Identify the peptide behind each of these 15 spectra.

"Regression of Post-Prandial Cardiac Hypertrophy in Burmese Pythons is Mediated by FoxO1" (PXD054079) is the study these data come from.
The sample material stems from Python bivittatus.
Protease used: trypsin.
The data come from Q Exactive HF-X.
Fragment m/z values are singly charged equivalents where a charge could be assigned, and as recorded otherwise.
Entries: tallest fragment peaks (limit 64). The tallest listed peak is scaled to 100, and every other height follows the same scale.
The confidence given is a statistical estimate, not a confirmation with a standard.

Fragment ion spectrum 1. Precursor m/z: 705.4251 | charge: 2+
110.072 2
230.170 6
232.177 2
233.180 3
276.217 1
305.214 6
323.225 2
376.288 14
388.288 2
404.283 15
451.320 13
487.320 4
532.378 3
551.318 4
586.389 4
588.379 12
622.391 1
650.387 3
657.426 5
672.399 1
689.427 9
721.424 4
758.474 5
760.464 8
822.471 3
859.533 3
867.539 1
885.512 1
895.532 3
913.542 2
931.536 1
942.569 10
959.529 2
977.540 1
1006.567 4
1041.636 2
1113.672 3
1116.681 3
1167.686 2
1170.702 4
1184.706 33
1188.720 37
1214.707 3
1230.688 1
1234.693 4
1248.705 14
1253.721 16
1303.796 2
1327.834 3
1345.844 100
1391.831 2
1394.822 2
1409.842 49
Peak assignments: 110.072: imm H, 305.214: tag ion, 376.288: a(1), 404.283: b(1), 451.320: y(1), 487.320: b(2)-CH4SO, 551.318: b(2), 586.389: b(3)-CH4SO, 588.379: y(2), 622.391: a(3), 650.387: b(3), 657.426: b(4)-CH4SO, 672.399: y(3)-NH3, 689.427: y(3), 721.424: b(4), 758.474: b(5)-CH4SO, 760.464: y(4), 822.471: b(5), 859.533: y(5), 895.532: b(6)-CH4SO, 931.536: a(6), 942.569: y(6)-CH4SO, 959.529: b(6), 1006.567: y(6), 1409.842: precursor
Plausible peptides:
1. [+304.2071]-VM[+15.9949]VATHK[+304.2071]: 99%
Cleavages seen: 6 of 6
Residues whose order the peaks leave open: none

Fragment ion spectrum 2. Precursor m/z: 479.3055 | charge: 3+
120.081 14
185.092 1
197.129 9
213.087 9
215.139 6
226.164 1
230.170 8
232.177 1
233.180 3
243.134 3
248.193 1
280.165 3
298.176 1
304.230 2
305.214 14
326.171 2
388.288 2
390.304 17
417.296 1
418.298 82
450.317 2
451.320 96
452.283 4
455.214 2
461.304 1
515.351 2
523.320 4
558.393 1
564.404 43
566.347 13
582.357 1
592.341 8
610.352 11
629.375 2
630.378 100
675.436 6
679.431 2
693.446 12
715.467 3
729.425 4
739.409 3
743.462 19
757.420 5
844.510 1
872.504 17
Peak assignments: 185.092: internal PD-CO, 213.087: internal PD, 215.139: internal IE-CO, 226.164: y(1)²⁺, 243.134: internal IE, 305.214: tag ion, 326.171: internal PDI, 390.304: a(1), 418.298: b(1), 451.320: y(1), 455.214: internal PDIE, 515.351: b(2), 564.404: y(2), 630.378: b(3), 675.436: y(3)-H2O, 693.446: y(3), 715.467: a(4), 743.462: b(4), 844.510: a(5), 872.504: b(5)
Plausible peptides:
1. [+304.2071]-IPDIEIK[+304.2071]: 90%
2. [+304.2071]-IPDIELK[+304.2071]: 10%
These differ only by I and L, which have the same mass.
Cleavages seen: 6 of 6
Residues whose order the peaks leave open: none

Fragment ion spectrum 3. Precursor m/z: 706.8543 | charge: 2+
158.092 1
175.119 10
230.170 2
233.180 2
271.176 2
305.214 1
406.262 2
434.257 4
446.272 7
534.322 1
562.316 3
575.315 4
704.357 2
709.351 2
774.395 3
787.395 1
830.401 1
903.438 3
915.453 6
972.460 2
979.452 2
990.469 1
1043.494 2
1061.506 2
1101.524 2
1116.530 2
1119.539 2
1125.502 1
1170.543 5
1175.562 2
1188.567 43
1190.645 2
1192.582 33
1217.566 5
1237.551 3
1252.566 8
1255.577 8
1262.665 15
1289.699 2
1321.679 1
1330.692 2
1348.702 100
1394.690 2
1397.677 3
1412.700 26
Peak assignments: 158.092: y(1)-NH3, 175.119: y(1), 271.176: y(2)-NH3, 305.214: tag ion, 406.262: a(1), 434.257: b(1), 446.272: y(4), 534.322: a(3), 562.316: b(3), 575.315: y(5), 704.357: y(6), 709.351: b(4), 774.395: b(5)-CH4SO, 787.395: y(7)-CH4SO, 903.438: b(6)-CH4SO, 915.453: y(9)-CH4SO, 979.452: y(9), 990.469: b(7)-CH4SO, 1061.506: b(8)-CH4SO, 1125.502: b(8), 1412.700: precursor
Plausible peptides:
1. [+304.2071]-EGAM[+15.9949]EESAIR: 90%
Cleavages seen: 7 of 9
Residues whose order the peaks leave open: G2-A3, S7-A8

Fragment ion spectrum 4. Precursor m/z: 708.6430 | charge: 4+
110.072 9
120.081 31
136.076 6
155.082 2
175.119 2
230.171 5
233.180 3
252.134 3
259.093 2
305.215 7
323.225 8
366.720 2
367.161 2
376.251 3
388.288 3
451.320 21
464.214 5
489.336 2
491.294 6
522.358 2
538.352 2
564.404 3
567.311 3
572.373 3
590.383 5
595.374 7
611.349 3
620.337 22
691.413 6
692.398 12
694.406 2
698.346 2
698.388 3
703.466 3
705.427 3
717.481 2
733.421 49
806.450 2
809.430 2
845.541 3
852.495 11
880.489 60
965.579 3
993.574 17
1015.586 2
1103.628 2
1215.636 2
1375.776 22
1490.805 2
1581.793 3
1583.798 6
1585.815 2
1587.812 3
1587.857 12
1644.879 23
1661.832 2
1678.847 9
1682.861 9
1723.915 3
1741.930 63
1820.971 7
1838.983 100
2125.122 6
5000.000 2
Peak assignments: 110.072: imm H, 120.081: imm F, 155.082: internal PG, 252.134: internal PPG, 305.215: tag ion, 366.720: y(4)²⁺, 367.161: internal PGPD, 451.320: y(1), 464.214: internal PPGPD, 491.294: b(1), 538.352: y(2), 595.374: y(3), 620.337: b(2), 705.427: a(3), 733.421: b(3), 852.495: a(4), 880.489: b(4), 965.579: a(5), 993.574: b(5), 1015.586: y(7), 1375.776: y(10), 1490.805: y(11), 1587.857: y(12), 1644.879: y(13), 1723.915: y(14)-H2O, 1741.930: y(14), 1820.971: y(15)-H2O, 1838.983: y(15)
Plausible peptides:
1. [+304.2071]-WELFIPPGPDGFRPVSHGSK[+304.2071]: 99%
Cleavages seen: 15 of 19
Residues whose order the peaks leave open: G11-R13, P14-S16

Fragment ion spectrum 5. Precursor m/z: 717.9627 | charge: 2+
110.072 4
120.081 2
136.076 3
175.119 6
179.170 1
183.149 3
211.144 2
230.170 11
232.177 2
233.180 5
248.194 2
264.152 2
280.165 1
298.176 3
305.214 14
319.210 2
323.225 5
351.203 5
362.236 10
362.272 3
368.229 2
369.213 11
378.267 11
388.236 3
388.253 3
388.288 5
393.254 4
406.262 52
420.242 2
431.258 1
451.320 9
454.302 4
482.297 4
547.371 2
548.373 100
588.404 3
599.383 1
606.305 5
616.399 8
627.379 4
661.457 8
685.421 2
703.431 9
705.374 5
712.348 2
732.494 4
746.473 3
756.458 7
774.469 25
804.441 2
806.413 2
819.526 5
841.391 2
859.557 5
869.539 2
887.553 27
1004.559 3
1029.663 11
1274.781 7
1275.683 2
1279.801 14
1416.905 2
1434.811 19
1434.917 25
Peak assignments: 183.149: internal PL-CO, 211.144: internal PL, 280.165: internal PLS-H2O, 298.176: internal PLS, 305.214: tag ion, 369.213: internal PLSA, 378.267: a(1), 406.262: b(1), 451.320: y(1), 482.297: internal PLSAI, 548.373: y(2), 588.404: a(3), 616.399: b(3), 661.457: y(3), 685.421: b(4)-H2O, 703.431: b(4), 732.494: y(4), 746.473: a(5), 756.458: b(5)-H2O, 774.469: b(5), 819.526: y(5), 859.557: a(6), 869.539: b(6)-H2O, 887.553: b(6), 1029.663: y(7), 1434.917: precursor
Plausible peptides:
1. [+304.2071]-TPLSAIPK[+304.2071]: 99%
Cleavages seen: 6 of 7
Residues whose order the peaks leave open: P2-L3

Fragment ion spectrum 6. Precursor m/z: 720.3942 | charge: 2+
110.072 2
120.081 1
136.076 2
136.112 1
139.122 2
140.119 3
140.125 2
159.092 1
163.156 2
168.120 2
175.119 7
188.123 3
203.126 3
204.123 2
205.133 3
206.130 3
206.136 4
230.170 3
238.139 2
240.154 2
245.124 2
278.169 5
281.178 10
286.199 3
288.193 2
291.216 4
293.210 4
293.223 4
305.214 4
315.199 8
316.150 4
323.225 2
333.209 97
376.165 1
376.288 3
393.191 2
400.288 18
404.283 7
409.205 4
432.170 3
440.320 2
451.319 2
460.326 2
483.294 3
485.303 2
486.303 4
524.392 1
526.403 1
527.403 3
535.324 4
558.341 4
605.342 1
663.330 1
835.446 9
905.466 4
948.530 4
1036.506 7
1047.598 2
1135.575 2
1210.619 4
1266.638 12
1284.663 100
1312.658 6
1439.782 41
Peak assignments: 159.092: imm W, 175.119: y(1), 245.124: y(2)-NH3, 305.214: tag ion, 376.165: y(3)-NH3, 376.288: a(1), 393.191: y(3), 404.283: b(1), 535.324: b(2), 605.342: y(5), 835.446: b(4), 905.466: y(7), 948.530: b(5), 1036.506: y(8), 1047.598: b(6), 1439.782: precursor
Plausible peptides:
1. [+304.2071]-VMWNIVMSR: 90%
Cleavages seen: 6 of 8
Residues whose order the peaks leave open: W3-N4, M7-S8

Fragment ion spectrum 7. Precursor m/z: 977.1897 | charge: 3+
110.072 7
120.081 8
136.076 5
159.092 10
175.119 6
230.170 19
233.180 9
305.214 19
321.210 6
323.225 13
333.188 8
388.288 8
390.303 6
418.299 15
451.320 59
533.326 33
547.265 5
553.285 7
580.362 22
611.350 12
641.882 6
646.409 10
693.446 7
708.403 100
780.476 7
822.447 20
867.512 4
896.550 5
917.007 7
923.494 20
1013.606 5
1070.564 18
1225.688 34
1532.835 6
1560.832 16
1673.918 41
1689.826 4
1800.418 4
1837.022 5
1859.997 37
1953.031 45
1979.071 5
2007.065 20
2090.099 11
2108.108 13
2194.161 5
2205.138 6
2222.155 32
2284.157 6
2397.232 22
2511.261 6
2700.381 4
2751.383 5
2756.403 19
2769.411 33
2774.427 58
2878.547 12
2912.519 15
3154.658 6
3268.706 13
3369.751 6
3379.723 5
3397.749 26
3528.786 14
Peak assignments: 120.081: imm F, 159.092: imm W, 305.214: tag ion, 390.303: a(1), 418.299: b(1), 451.320: y(1), 533.326: b(2), 611.350: y(2), 646.409: b(3), 708.403: y(3), 822.447: y(4), 923.494: y(5), 1013.606: b(6), 1070.564: y(6), 1225.688: b(8), 1532.835: a(11), 1560.832: b(11), 1673.918: b(12), 1859.997: b(13), 1979.071: a(14), 2007.065: b(14), 2090.099: b(15)-H2O, 2108.108: b(15), 2194.161: a(16), 2205.138: b(16)-NH3, 2222.155: b(16), 2284.157: y(16), 2397.232: y(17)
Plausible peptides:
1. [+304.2071]-LDLPNRPDTSFLWFTNPC[+57.0215]K[+304.2071]: 99%
Cleavages seen: 13 of 18
Residues whose order the peaks leave open: P4-R6, P7-D8, T9-F11

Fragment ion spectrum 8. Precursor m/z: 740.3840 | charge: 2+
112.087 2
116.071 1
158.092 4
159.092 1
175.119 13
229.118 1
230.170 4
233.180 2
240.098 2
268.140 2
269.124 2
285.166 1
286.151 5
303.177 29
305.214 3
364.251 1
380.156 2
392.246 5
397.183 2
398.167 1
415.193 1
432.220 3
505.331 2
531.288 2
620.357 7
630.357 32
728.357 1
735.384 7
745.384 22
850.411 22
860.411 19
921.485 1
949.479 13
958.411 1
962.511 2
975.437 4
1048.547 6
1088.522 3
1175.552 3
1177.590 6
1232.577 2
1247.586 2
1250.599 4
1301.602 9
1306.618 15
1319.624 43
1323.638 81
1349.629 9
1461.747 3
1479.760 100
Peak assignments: 112.087: imm R-NH3, 158.092: y(1)-NH3, 175.119: y(1), 229.118: internal ID, 285.166: y(2)-H2O, 286.151: y(2)-NH3, 303.177: y(2), 305.214: tag ion, 364.251: a(1), 392.246: b(1), 415.193: y(3)-NH3, 432.220: y(3), 505.331: b(2), 531.288: y(4), 620.357: b(3), 630.357: y(5), 728.357: y(6)-NH3, 735.384: b(4), 745.384: y(6), 850.411: b(5), 860.411: y(7), 921.485: a(6), 949.479: b(6), 958.411: y(8)-NH3, 975.437: y(8), 1048.547: b(7), 1088.522: y(9), 1177.590: b(8), 1479.760: precursor
Plausible peptides:
1. [+304.2071]-SIDDDVVEQR: 99%
Cleavages seen: 9 of 9
Residues whose order the peaks leave open: none

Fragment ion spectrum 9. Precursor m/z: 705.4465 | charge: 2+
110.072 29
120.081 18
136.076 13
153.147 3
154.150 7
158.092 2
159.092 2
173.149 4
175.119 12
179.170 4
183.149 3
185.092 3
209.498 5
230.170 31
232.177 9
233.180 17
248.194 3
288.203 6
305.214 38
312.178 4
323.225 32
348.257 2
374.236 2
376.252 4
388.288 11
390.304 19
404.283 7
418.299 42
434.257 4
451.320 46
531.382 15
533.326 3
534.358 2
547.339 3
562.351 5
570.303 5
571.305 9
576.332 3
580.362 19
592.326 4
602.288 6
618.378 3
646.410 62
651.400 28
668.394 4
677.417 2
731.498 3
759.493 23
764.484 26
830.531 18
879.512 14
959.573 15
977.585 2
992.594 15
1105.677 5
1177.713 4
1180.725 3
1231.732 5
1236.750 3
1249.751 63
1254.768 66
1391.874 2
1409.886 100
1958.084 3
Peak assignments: 305.214: tag ion, 374.236: y(4)-NH3²⁺, 390.304: a(1), 418.299: b(1), 451.320: y(1), 531.382: b(2), 562.351: y(2)-H2O, 580.362: y(2), 646.410: b(3), 651.400: y(3), 731.498: a(4), 759.493: b(4), 764.484: y(4), 830.531: b(5), 879.512: y(5), 959.573: b(6), 992.594: y(6), 1409.886: precursor
Plausible peptides:
1. [+304.2071]-LLDIAEK[+304.2071]: 99%
Cleavages seen: 6 of 6
Residues whose order the peaks leave open: none

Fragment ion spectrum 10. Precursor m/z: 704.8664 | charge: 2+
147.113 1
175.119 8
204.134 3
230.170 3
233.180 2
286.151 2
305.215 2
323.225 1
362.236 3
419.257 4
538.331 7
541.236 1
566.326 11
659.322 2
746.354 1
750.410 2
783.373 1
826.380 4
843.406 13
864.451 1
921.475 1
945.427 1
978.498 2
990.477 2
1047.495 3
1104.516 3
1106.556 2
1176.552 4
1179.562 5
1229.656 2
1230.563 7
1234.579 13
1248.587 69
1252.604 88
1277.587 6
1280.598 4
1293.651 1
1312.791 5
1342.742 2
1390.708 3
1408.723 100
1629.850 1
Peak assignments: 175.119: y(1), 286.151: y(2)-NH3, 305.215: tag ion, 362.236: b(1), 419.257: b(2), 538.331: a(3), 566.326: b(3), 659.322: y(7), 746.354: y(8), 750.410: b(5), 826.380: y(9)-NH3, 843.406: y(9), 864.451: b(7), 921.475: b(8), 978.498: b(9), 990.477: y(10), 1047.495: y(11), 1106.556: b(10), 1408.723: precursor
Plausible peptides:
1. [+304.2071]-GGFPSGGGGQQR: 99%
Cleavages seen: 10 of 11
Residues whose order the peaks leave open: none

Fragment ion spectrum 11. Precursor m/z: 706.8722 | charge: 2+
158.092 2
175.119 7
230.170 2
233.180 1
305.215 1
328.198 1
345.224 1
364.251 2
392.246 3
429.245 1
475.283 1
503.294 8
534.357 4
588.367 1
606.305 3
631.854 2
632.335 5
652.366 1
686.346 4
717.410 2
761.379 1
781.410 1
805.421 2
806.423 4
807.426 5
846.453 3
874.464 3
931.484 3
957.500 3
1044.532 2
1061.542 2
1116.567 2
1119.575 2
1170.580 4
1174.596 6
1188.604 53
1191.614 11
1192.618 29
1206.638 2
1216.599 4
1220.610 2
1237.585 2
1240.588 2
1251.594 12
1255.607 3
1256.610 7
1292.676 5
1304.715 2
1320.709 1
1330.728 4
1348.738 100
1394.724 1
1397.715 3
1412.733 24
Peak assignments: 158.092: y(1)-NH3, 175.119: y(1), 305.215: tag ion, 328.198: y(3)-NH3, 345.224: y(3), 364.251: a(1), 392.246: b(1), 429.245: y(4)-NH3, 475.283: b(2)-CH4SO, 503.294: y(5), 588.367: b(3)-CH4SO, 632.335: y(6), 652.366: b(3), 717.410: b(4)-CH4SO, 761.379: y(7), 781.410: b(4), 846.453: b(5)-CH4SO, 874.464: y(8), 957.500: y(9)-CH4SO, 1061.542: b(8)-CH4SO, 1220.610: b(9)-H2O, 1412.733: precursor
Plausible peptides:
1. [+304.2071]-SM[+15.9949]IEEGTGLR: 90%
Cleavages seen: 7 of 9
Residues whose order the peaks leave open: G6-T7, G8-L9

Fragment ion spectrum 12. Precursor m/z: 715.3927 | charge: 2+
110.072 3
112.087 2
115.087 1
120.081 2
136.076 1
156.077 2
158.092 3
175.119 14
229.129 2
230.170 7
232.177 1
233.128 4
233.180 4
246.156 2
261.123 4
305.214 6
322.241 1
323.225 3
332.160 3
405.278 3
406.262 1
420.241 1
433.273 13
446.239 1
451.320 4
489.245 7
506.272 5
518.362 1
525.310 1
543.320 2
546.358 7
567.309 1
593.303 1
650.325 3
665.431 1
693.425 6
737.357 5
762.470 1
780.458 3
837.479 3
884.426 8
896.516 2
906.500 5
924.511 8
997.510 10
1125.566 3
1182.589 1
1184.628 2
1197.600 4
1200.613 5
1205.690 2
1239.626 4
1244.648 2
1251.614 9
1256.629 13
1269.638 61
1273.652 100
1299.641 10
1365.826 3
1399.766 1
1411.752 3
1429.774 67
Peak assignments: 112.087: imm R-NH3, 120.081: imm F, 136.076: imm Y, 158.092: y(1)-NH3, 175.119: y(1), 229.129: y(2)-NH3, 246.156: y(2), 305.214: tag ion, 332.160: internal PYA, 405.278: a(1), 433.273: b(1), 489.245: y(4)-NH3, 506.272: y(4), 518.362: a(2), 546.358: b(2), 593.303: y(5), 650.325: y(6), 665.431: a(3), 693.425: b(3), 737.357: y(7), 780.458: b(4), 837.479: b(5), 884.426: y(8), 896.516: a(6), 906.500: b(6)-H2O, 924.511: b(6), 997.510: y(9), 1184.628: b(8), 1429.774: precursor
Plausible peptides:
1. [+304.2071]-QLFSGSPYAR: 99%
Cleavages seen: 8 of 9
Residues whose order the peaks leave open: P7-Y8

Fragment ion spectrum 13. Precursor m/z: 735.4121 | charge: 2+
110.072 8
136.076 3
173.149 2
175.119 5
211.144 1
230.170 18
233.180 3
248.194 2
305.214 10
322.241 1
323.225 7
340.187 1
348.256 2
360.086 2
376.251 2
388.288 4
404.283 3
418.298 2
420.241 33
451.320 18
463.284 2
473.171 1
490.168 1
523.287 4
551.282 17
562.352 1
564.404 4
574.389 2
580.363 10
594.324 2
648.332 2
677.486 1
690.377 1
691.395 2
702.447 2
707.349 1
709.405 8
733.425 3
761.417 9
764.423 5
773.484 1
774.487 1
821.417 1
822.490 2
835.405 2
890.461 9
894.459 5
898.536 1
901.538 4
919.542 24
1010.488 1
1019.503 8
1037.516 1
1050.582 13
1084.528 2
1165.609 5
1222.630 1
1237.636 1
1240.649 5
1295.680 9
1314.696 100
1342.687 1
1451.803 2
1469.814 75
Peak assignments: 305.214: tag ion, 340.187: internal PLE, 420.241: b(1), 451.320: y(1), 523.287: a(2), 551.282: b(2), 562.352: y(2)-H2O, 580.363: y(2), 648.332: b(3), 691.395: y(3)-H2O, 709.405: y(3), 733.425: a(4), 761.417: b(4), 822.490: y(4), 890.461: b(5), 901.538: y(5)-H2O, 919.542: y(5), 1019.503: b(6), 1050.582: y(6), 1469.814: precursor
Plausible peptides:
1. [+304.2071]-DMPLEEK[+304.2071]: 99%
Cleavages seen: 6 of 6
Residues whose order the peaks leave open: none

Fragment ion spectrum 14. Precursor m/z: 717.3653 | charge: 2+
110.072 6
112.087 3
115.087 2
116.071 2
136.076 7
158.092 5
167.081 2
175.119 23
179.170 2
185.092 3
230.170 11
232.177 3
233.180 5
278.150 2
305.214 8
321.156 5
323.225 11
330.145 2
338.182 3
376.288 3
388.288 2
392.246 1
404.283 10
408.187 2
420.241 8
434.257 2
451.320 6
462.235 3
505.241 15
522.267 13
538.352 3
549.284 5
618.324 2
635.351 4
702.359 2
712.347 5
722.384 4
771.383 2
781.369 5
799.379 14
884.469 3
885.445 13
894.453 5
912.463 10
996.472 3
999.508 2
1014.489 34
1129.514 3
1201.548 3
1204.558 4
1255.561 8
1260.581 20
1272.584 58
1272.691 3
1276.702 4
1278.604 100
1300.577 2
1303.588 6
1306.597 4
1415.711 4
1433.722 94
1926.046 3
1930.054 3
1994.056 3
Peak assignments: 112.087: imm R-NH3, 136.076: imm Y, 158.092: y(1)-NH3, 175.119: y(1), 305.214: tag ion, 321.156: y(2)-NH3, 338.182: y(2), 392.246: a(1), 408.187: y(3)-NH3, 420.241: b(1), 505.241: y(4)-NH3, 522.267: y(4), 549.284: b(2), 618.324: y(5)-NH3, 635.351: y(5), 712.347: b(3), 722.384: y(6), 771.383: a(4), 781.369: b(4)-H2O, 799.379: b(4), 884.469: a(5), 885.445: y(7), 894.453: b(5)-H2O, 912.463: b(5), 996.472: y(8)-H2O, 1014.489: y(8), 1433.722: precursor
Plausible peptides:
1. [+304.2071]-DEYSLPSYR: 99%
Cleavages seen: 7 of 8
Residues whose order the peaks leave open: P6-S7

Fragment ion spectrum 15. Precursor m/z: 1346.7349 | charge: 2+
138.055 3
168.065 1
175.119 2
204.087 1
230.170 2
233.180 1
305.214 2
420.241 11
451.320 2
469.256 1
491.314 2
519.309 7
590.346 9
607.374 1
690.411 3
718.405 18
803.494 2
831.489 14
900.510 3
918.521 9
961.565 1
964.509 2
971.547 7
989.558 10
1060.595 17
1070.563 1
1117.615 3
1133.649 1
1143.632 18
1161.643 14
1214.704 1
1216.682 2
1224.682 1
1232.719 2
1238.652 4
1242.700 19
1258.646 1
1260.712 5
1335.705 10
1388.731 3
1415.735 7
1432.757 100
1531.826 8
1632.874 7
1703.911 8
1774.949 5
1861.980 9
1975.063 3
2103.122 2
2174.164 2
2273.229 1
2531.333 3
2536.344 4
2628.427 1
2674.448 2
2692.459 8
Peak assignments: 175.119: y(1), 305.214: tag ion, 420.241: b(1), 469.256: y(3), 491.314: a(2), 519.309: b(2), 590.346: b(3), 690.411: a(4), 718.405: b(4), 803.494: a(5), 831.489: b(5), 900.510: b(6)-H2O, 918.521: b(6), 961.565: a(7), 971.547: b(7)-H2O, 989.558: b(7), 1060.595: b(8), 1070.563: y(9), 1133.649: a(9), 1143.632: b(9)-H2O, 1161.643: b(9), 1232.719: a(10), 1238.652: y(11), 1242.700: b(10)-H2O, 1260.712: b(10), 1335.705: y(12), 1415.735: y(13)-NH3, 1432.757: y(13), 1531.826: y(14), 1632.874: y(15), 1703.911: y(16), 1774.949: y(17), 1861.980: y(18), 1975.063: y(19), 2103.122: y(20), 2174.164: y(21), 2273.229: y(22), 2692.459: precursor
Plausible peptides:
1. [+304.2071]-DVAQLSAATVPPPAQSTTAIFFR: 99%
Cleavages seen: 15 of 22
Residues whose order the peaks leave open: P13-A14, Q15-I20